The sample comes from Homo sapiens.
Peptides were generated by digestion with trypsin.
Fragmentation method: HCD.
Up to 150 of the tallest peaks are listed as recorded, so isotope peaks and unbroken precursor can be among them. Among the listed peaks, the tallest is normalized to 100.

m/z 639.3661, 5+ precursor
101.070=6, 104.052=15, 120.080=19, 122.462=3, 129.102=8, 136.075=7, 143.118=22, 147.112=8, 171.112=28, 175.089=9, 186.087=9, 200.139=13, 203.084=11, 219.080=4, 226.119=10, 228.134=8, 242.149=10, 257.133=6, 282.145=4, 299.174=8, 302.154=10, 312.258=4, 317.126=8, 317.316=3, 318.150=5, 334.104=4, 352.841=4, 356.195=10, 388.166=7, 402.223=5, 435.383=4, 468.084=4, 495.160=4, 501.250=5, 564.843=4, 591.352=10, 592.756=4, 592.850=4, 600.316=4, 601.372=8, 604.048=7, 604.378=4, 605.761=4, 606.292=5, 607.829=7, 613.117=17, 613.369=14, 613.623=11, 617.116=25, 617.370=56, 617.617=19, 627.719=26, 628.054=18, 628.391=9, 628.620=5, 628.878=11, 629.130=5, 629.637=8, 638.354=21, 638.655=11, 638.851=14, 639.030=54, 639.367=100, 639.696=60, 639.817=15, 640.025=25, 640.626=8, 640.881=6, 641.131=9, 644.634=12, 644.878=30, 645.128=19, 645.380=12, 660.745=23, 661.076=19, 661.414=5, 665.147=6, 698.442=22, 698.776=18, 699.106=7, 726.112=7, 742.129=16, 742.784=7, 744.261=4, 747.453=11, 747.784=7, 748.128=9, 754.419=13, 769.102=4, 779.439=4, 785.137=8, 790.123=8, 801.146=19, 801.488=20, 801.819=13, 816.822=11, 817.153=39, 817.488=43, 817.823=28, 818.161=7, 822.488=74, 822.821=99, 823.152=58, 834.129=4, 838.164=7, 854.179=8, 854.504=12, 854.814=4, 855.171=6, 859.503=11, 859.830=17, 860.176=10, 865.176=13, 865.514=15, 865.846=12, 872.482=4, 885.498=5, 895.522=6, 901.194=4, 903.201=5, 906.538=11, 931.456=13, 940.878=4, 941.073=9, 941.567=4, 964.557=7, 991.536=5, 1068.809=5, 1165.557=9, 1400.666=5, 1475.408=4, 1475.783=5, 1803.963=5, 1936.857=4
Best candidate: VAMANIQPQM(ox)LVAGATSIARRANRILLVAK (fairly high)
Modified residues: oxidation on M10
Elemental formula: C138H246N44O38S2
Calculated monoisotopic mass: 3191.8111 Da
Bond coverage: 12 of 29
From protein: Vinculin (VCL, P18206)
Location: 739-768
Observed mass: 3191.794 Da
Fragment assignments:
  101.070 immonium Q
  104.052 immonium M
  129.102 y1-18
  143.118 a2
  147.112 y1
  171.112 b2
  200.139 y2-18
  228.134 VAG internal
  302.154 b3
  317.126 MAN internal
  356.195 NIQ internal
  388.166 AMAN internal
  600.316 b6
  604.048 y17(3+)
  604.378 y17(3+) M+1
  627.719 y18(3+)
  628.054 y18(3+) M+1
  628.391 y18(3+) M+2
  639.367 prec(5+)
  660.745 y19(3+)
  661.076 y19(3+) M+1
  661.414 y19(3+) M+2
  698.442 y20(3+)
  698.776 y20(3+) M+1
  699.106 y20(3+) M+2
  747.453 y21(3+)
  747.784 y21(3+) M+1
  790.123 y22(3+)
  822.488 y23(3+)
  822.821 y23(3+) M+1
  823.152 y23(3+) M+2
  865.176 y24(3+)
  865.514 y24(3+) M+1
  865.846 y24(3+) M+2
  940.878 y26(3+)
  941.073 y18(2+)
  941.567 y18(2+) M+1
  964.557 y27(3+)